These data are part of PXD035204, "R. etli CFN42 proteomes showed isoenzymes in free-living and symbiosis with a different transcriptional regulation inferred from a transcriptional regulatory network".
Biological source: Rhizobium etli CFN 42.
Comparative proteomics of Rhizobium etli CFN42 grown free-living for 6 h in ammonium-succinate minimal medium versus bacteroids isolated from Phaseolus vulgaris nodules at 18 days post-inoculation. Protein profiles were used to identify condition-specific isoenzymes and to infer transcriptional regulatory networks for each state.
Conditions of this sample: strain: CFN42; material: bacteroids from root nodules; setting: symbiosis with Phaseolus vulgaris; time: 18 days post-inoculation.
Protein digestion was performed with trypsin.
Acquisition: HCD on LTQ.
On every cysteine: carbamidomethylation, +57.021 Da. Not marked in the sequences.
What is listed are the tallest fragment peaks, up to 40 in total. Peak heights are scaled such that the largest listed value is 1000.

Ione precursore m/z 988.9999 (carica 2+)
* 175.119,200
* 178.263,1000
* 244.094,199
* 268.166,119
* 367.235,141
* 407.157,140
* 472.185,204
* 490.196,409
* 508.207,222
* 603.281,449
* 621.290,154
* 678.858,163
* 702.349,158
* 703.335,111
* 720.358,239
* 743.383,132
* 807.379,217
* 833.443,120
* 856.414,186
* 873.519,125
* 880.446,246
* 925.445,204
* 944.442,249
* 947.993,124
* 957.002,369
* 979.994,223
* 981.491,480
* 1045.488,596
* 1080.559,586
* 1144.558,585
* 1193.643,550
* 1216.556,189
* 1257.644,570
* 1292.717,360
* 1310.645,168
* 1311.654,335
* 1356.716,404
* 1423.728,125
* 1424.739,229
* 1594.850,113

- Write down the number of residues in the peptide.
  Peptide length = 17 residues.

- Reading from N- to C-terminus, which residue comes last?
  It is arginine (R).

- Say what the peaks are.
  m/z 175.12: y1 +R
m/z 807.38: y7
m/z 944.44: y8 +H
m/z 1045.49: y9 +T
m/z 1144.56: y10 +V
m/z 1356.72: y12 +VI
m/z 678.86: y12²⁺
m/z 244.09: b2 +EN
m/z 407.16: b3 +Y
m/z 508.21: b4 +T
m/z 621.29: b5 +I
m/z 720.36: b6 +V
m/z 833.44: b7 +I
m/z 1257.64: b11
m/z 743.38: y7-CH4SO
m/z 880.45: y8-CH4SO
m/z 981.49: y9-CH4SO
m/z 1080.56: y10-CH4SO
m/z 1193.64: y11-CH4SO
m/z 1292.72: y12-CH4SO
m/z 490.20: b4-H2O
m/z 603.28: b5-H2O
m/z 702.35: b6-H2O
m/z 703.34: b6-NH3
m/z 957.00: p-CH4SO²⁺
m/z 979.99: p-H2O²⁺

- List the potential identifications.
  * ENYTIVIVTHSM(+15.99)QQAAR 99%

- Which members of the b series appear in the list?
  b2, b3, b4, b5, b6, b7 and b11.

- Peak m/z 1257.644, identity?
  m/z 1257.644 is assigned as b11, that is, the first 11 residues (ENYTIVIVTHS), charge 1+.

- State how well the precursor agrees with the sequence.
  The calculated m/z is 988.9966, so the error is +3.4 ppm.